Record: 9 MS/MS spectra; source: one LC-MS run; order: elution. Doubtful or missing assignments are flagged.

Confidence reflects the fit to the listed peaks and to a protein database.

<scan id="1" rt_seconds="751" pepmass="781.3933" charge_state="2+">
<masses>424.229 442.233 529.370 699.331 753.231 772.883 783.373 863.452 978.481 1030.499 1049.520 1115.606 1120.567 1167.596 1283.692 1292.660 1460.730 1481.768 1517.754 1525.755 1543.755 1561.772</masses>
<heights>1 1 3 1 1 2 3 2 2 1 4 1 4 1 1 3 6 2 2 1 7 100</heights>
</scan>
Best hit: TPATAAADSSTGSSLPK
Chance of being right: 0.90
Calculated mass: 1560.7631 Da | Matched intensity: 81% | Cleavage: one end was not made by the enzyme
Interpreted peaks:
1561.77  prec
1460.73  y16
1120.57  y12
1049.52  y11
772.88  prec-NH3++
978.48  y10
863.45  y9
699.33  b8
442.23  b5

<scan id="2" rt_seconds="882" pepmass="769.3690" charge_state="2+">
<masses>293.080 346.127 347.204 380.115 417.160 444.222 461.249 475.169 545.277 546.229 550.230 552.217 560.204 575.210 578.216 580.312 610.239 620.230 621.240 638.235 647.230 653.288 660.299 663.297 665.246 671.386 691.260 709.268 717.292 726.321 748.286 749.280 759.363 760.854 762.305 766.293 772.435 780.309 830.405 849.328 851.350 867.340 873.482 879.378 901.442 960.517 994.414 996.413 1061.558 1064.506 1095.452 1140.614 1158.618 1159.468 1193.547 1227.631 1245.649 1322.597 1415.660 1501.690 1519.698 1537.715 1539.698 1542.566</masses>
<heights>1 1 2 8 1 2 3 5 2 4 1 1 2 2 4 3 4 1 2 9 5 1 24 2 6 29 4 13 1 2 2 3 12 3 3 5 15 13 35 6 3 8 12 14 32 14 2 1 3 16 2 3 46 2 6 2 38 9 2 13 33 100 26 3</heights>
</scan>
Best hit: M[Dioxidation]ESPTSTTPLNATR
Chance of being right: 0.90
Calculated mass: 1536.7090 Da | Matched intensity: 50%
Interpreted peaks:
1537.72  prec
1158.62  y11
1245.65  y12
671.39  y6
772.44  y7
960.52  y9
873.48  y8
380.12  b3
867.34  b8
665.25  b6
849.33  b8-H2O
647.23  b6-H2O
766.29  b7
578.22  b5
760.85  prec-NH3++
1140.61  y11-H2O
1061.56  y10
461.25  y4
1227.63  y12-H2O
560.20  b5-H2O
444.22  y4-NH3
347.20  y3
748.29  b7-H2O
293.08  b2

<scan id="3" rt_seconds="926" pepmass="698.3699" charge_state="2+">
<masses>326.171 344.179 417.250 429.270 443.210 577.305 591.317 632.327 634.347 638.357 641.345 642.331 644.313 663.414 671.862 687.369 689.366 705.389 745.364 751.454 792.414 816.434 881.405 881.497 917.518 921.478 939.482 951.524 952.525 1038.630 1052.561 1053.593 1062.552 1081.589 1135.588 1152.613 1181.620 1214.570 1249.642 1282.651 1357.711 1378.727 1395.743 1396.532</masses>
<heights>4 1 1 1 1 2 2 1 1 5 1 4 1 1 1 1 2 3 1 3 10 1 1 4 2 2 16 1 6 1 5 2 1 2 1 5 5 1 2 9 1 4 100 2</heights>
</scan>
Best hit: ITEIFSAE[Methyl]SKEK
Chance of being right: 0.35
Alternative assignments: ITEIFSAESKE[Methyl]K, probability 0.35; ITEIFSAESK[Methyl]EK, probability 0.20
The peaks do not settle the modification site.
Interpreted peaks, assuming the first:
1395.74  prec
939.48  y8
792.41  y7
1282.65  y11
1052.56  y9
1181.62  y10
326.17  b3-H2O
705.39  y6
689.37  prec-H2O++
591.32  y10++
921.48  y8-H2O
1249.64  b11
634.35  y5
344.18  b3
687.37  y6-H2O

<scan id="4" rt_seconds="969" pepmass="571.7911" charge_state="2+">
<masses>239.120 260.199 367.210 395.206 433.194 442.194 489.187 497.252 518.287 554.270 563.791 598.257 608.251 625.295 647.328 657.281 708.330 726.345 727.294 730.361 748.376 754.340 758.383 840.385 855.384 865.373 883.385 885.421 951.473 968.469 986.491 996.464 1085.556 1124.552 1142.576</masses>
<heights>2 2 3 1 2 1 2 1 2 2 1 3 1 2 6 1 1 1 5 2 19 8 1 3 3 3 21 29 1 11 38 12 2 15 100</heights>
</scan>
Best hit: GVTHTEEELK
Chance of being right: 0.99
Calculated mass: 1141.5615 Da | Matched intensity: 88% | Cleavage: one end was not made by the enzyme
Interpreted peaks:
1142.58  prec
986.49  y8
885.42  y7
883.39  b8
748.38  y6
996.46  b9
968.47  y8-H2O
754.34  b7
647.33  y5
865.37  b8-H2O
855.38  a8
367.21  a4
625.30  b6
260.20  y2
1085.56  y9
518.29  y4
730.36  y6-H2O
489.19  TEEE internal
433.19  b8-H2O++
726.35  a7
442.19  b8++
395.21  b4

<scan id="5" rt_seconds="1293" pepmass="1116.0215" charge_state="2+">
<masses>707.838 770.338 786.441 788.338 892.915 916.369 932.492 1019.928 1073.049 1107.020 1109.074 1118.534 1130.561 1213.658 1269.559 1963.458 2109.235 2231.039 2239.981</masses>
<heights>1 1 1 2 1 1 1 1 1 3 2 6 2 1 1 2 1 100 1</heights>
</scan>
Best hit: GTQIEDGSPTDPASDLSTTNPK
Chance of being right: 0.60
Interpreted peaks:
2231.04  prec
1107.02  prec-H2O++
788.34  b8
1130.56  y11
1269.56  b13
770.34  b8-H2O

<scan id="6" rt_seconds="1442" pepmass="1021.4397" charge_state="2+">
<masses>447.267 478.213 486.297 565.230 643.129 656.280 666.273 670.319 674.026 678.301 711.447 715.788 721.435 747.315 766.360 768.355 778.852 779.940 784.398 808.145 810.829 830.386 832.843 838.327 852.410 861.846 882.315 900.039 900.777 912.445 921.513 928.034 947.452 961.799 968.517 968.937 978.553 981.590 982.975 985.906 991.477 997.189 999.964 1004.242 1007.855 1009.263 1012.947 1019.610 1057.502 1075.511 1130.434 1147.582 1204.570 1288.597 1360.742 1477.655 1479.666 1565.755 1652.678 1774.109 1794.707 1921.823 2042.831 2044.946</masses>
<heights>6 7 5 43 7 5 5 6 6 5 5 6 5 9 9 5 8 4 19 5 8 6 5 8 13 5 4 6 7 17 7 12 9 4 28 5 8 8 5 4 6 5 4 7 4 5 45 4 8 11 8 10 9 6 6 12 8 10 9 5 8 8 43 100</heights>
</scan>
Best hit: QLQDGQIEYEDGTPC[Carbamidomethyl]TTS
Chance of being right: 0.90
Calculated mass: 2040.8582 Da | Matched intensity: 17% | Cleavage: one end was not made by the enzyme
Interpreted peaks:
565.23  y5
912.45  b8
1477.66  b13
1075.51  b9
1057.50  b9-H2O
838.33  y8
1130.43  y10
670.32  b6
666.27  y6

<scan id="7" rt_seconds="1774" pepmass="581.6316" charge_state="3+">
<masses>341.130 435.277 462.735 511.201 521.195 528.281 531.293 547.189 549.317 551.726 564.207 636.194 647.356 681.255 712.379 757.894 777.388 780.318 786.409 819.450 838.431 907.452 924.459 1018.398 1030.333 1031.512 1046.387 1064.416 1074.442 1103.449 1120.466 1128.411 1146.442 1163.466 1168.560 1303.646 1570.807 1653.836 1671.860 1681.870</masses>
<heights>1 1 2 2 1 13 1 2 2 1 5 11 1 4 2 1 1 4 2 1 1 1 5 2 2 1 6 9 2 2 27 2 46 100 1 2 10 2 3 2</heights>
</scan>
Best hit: ATGPIHELPDYNFIR
Chance of being right: 0.85
Calculated mass: 1741.8788 Da | Matched intensity: 12% | Cleavage: one end was not made by the enzyme
Interpreted peaks:
1570.81  y13
924.46  y7
1671.86  y14
712.38  y5
1653.84  y14-H2O
1303.65  y10
549.32  y4
462.74  y7++
819.45  b8
1031.51  b10
435.28  y3
777.39  y13-NH3++

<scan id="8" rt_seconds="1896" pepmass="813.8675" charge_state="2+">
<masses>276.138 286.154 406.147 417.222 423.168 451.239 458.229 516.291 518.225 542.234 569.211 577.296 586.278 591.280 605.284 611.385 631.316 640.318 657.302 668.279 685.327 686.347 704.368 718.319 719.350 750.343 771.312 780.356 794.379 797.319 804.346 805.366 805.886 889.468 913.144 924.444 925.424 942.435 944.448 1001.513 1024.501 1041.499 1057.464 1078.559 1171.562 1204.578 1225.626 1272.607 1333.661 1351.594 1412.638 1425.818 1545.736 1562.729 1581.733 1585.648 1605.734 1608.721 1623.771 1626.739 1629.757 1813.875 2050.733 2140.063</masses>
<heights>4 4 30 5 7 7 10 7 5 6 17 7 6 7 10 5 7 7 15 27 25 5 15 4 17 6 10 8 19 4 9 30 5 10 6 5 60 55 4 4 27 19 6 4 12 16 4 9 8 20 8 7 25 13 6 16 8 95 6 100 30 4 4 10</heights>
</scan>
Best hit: QFM[Oxidation]YVEQSFFQ[Deamidated]R
Chance of being right: 0.65
Interpreted peaks:
942.44  y7
805.37  prec-NH3++
406.15  b3-NH3
668.28  b5-NH3
685.33  y5
1351.59  y10
1041.50  y8
569.21  b4-NH3
1204.58  y9
423.17  b3
750.34  b6-CH4SO
276.14  b2
797.32  b6-NH3

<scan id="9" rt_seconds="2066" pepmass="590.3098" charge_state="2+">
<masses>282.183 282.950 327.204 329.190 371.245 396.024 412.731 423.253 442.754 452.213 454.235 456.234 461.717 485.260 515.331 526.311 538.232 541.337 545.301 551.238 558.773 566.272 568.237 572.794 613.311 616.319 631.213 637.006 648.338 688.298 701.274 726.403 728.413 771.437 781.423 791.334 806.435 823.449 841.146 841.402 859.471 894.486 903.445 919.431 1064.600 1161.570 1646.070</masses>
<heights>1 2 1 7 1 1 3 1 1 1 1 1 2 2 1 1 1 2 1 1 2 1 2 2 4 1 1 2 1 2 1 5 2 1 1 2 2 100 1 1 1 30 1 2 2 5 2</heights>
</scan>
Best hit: N[Deamidated]GLAPIQYFR
Chance of being right: 0.98
Calculated mass: 1178.6084 Da | Matched intensity: 71%
Interpreted peaks:
823.45  y6
894.49  y7
726.40  y5
613.31  y4
485.26  y3
806.44  y6-NH3
1064.60  y9
841.40  b8-NH3
454.24  b5
282.18  LAP internal

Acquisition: Sample species: Phytophthora nicotianae. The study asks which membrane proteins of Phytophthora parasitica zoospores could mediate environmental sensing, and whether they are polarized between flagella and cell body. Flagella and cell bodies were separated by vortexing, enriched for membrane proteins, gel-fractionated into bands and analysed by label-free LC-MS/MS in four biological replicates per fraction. Sample details: material: zoospore flagella membrane fraction; time: zoospore stage; medium: V8 liquid medium, then 2% water agar for 7 days, zoospores released in water; extract: membrane-enriched (Mem-PER), SDS-PAGE gel band in-gel tryptic digest. Peptides were produced with trypsin as the protease. The data come from timsTOF Pro.